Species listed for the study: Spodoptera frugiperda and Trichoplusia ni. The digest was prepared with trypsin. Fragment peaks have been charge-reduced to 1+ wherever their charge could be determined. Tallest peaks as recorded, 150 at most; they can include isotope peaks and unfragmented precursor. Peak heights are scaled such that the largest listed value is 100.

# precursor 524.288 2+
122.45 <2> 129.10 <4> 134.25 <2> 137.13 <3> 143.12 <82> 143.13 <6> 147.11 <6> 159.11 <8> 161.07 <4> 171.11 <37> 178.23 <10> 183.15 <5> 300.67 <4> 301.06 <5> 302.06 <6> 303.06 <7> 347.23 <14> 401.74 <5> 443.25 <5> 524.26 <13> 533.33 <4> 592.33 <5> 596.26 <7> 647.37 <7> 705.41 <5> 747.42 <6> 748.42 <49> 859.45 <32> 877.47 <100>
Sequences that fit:
* AVETNSVTVK: firm, 99%
Formula: C44H78N12O17
Matched intensity: 76%
Bond coverage: 6 of 9
Source protein: Titin homolog (LOC113500926, A0A7E5WB68)
Position in protein: 2328-2337
Organism: Trichoplusia ni
Measured neutral mass: 1046.561 Da
Order not shown by the fragments: A1-V2, S6-V7, T8-V9
Fragment matches:
147.11: y1
347.23: y3
533.33: y5
647.37: y6
748.42: y7
877.47: y8
171.11: b2
129.10: y1-H2O
859.45: y8-H2O
143.12: a2